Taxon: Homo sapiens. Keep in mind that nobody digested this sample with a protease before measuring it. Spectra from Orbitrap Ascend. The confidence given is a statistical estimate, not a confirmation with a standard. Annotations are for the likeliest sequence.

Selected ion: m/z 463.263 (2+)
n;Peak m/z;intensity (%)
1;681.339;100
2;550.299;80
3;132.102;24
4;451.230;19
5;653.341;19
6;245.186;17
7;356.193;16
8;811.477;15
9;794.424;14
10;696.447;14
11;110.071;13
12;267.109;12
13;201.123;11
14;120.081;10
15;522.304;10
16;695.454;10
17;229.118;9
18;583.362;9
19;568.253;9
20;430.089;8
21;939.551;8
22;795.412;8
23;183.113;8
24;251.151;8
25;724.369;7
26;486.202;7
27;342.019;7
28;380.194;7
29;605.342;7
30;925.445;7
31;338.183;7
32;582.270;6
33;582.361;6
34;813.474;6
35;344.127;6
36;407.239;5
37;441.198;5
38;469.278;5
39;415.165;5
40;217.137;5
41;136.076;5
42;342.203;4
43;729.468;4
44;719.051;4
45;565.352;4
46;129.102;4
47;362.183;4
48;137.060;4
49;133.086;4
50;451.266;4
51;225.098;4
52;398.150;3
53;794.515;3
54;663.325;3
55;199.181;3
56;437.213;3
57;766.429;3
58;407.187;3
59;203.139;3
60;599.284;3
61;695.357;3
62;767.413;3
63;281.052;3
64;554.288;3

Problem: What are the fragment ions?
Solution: 132.102 y1, 245.186 y2, 267.109 b2, 380.194 b3, 451.230 b4, 550.299 b5, 681.339 b6, 794.424 b7, 362.183 b3-18, 663.325 b6-18, 522.304 a5, 653.341 a6, 766.429 a7, 110.071 H immonium

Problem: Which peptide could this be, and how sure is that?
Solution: HEIAVMLL
Confidence in the match: 99%

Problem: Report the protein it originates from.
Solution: 26S proteasome non-ATPase regulatory subunit 10 (PSMD10, O75832), residues 119 to 126.